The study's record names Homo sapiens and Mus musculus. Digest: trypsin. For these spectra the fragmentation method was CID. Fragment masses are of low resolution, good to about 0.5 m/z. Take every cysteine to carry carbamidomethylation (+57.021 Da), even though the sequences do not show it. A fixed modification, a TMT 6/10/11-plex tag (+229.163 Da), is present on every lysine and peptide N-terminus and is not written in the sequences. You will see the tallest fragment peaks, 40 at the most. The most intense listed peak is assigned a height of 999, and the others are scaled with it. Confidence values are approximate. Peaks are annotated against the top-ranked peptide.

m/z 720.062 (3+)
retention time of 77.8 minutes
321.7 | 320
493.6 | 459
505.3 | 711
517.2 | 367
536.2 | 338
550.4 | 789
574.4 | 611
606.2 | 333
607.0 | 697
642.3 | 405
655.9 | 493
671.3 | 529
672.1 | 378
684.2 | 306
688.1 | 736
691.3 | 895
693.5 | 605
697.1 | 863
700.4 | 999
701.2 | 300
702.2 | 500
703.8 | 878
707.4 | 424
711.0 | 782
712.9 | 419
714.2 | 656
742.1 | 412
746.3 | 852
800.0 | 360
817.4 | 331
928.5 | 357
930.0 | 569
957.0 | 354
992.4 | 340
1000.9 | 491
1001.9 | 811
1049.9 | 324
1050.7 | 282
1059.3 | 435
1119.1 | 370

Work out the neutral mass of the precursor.
With 1.00728 as the proton mass, (m/z − 1.00728) × 3 = 2157.164 Da.

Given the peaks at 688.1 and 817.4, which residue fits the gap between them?
Between the peaks lies a gap of 129.3, matching glutamate (E), for which the residue mass is 129.0.

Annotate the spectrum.
y5+ = 688.1; y6+ = 817.4; y8+ = 1059.3; b5++ = 493.6; b6++ = 550.4; b7++ = 607.0; b8++ = 671.3; b10++ = 800.0; b12++ = 928.5; b13++ = 992.4; prec-H2O+++ = 714.2

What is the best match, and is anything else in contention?
KMPNGILEEQEQQR
ID confidence: 99%

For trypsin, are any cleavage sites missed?
Yes, 1: after K1.